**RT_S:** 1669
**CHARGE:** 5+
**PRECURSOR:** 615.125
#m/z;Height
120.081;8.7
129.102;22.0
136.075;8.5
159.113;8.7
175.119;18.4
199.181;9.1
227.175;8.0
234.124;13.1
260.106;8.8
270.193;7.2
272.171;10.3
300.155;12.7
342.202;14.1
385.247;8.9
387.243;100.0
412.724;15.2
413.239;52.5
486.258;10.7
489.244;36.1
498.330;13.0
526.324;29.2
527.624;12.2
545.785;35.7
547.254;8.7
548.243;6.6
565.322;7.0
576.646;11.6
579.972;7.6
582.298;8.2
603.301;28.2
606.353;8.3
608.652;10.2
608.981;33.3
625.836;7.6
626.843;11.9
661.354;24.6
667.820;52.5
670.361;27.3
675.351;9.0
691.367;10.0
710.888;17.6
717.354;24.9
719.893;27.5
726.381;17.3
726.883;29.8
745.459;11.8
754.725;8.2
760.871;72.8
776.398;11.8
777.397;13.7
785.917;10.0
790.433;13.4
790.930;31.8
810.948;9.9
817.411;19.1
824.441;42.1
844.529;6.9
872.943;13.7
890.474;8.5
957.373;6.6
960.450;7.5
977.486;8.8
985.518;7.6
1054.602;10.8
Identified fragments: imm. Y (136.08); y1 (175.12); b2 (270.19); y8(2+) (489.24); y9(2+) (545.79); y4 (565.32); y10(2+) (603.30); b11(2+) (626.84); b18(3+) (661.35); y11(2+) (667.82); b12(2+) (670.36); b13-H2O(2+) (710.89); y12(2+) (717.35); b13(2+) (719.89); y13(2+) (760.87); b15-H2O(2+) (810.95); y14(2+) (817.41); y8-NH3 (960.45); y8 (977.49)
Possible peptides: {"LRPHDKYLSAASVISVEDIPAEDYRAR": "high"}
Elemental formula: C135H215N39O43; Monoisotopic mass: 3070.5836 Da; Bond coverage: 12 of 26; Protein: Transcription termination factor Rho (rho, B2UR37); Residues: 163-189; Residues whose order the peaks leave open: L1-R2, P3-A11, P20-D23, Y24-A26

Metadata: Material from Akkermansia muciniphila ATCC BAA-835 was analysed. Digestion was done with trypsin. Fragmentation: HCD; instrument: Orbitrap Exploris 480.